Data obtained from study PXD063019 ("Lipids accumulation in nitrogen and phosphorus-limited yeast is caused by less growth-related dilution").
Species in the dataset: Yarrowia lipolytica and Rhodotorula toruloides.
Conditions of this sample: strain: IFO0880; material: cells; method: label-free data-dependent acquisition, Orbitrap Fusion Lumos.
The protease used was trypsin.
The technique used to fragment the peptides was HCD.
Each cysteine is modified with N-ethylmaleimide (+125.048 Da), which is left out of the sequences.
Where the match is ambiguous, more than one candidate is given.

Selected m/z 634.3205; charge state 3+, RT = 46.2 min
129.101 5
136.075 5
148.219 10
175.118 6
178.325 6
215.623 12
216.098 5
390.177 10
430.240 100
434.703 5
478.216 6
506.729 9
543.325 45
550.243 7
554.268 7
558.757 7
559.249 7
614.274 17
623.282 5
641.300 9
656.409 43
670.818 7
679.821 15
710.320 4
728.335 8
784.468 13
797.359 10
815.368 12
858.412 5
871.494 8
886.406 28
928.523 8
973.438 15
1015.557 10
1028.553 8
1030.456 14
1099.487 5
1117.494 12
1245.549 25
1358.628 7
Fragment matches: 175.118 -> y1; 430.240 -> y4; 215.623 -> y4²⁺; 543.325 -> y5; 656.409 -> y6; 784.468 -> y7; 871.494 -> y8; 928.523 -> y9; 1015.557 -> y10; 554.268 -> b4; 641.300 -> b5; 728.335 -> b6; 815.368 -> b7; 886.406 -> b8; 973.438 -> b9; 1030.456 -> b10; 1117.494 -> b11; 559.249 -> b11²⁺; 1245.549 -> b12; 623.282 -> b12²⁺; 1358.628 -> b13; 679.821 -> b13²⁺; 710.320 -> b6-H2O; 797.359 -> b7-H2O; 434.703 -> b8-H2O²⁺; 478.216 -> b9-H2O²⁺; 506.729 -> b10-H2O²⁺; 1099.487 -> b11-H2O; 550.243 -> b11-H2O²⁺; 614.274 -> b12-H2O²⁺; 670.818 -> b13-H2O²⁺; 858.412 -> a8; 216.098 -> int(SQ); 136.075 -> immonium Y
Call: RSFYSSSASGSQLLPASR
Estimated probability: 0.99
Chemical formula: C81H129N25O28
Theoretical neutral mass: 1899.9439 Da
Precursor error: -2.2 ppm
Bonds covered: 12 of 17
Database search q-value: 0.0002
Order taken from the database: R1-Y4, P15-S17